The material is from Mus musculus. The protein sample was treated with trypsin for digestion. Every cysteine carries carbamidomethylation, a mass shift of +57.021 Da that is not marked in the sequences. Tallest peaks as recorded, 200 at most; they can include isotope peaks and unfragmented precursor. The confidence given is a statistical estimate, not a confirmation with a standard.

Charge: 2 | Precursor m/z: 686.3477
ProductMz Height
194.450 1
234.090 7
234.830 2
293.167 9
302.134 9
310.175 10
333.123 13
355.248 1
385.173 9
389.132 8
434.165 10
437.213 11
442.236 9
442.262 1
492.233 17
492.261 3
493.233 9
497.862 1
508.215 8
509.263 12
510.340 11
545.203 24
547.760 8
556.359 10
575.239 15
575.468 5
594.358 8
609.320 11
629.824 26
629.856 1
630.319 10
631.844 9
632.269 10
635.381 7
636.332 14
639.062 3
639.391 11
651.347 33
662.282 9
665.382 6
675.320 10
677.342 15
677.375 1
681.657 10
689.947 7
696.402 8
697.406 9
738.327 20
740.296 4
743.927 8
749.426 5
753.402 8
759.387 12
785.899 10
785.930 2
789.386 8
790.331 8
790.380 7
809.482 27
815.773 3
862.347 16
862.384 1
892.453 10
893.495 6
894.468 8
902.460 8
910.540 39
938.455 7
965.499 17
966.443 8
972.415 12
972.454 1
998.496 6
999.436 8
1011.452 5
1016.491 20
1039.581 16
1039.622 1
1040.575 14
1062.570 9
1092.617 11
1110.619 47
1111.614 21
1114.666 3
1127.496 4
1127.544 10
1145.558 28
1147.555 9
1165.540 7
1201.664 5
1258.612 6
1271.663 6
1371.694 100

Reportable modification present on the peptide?
No modification to report.

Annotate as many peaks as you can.
- y(4), 510.340
- y(5), 639.391
- y(6), 696.402
- y(7), 809.482
- y(8), 910.540
- y(9), 1039.581
- y(10), 1110.619
- b(3), 333.123
- b(8), 862.347
- b(9), 999.436
- y(8)-NH3, 893.495
- y(10)-H2O, 1092.617
- b(5)-H2O, 545.203
- b(10)-H2O++, 547.760
- a(2), 234.090
- prec-H2O++, 677.342
- prec, 1371.694
- int AET, 302.134
- int LGEH, 437.213
- y(10) 13C, 1111.614

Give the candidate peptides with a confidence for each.
TCAETLGEHIIK - firm

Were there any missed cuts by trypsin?
No, none.

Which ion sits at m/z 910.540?
The peak at m/z 910.540 comes from y(8), that is, the last 8 residues (TLGEHIIK), charge 1+.

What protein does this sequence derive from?
A-kinase anchor protein 3 (Akap3, O88987), residues 448 to 459.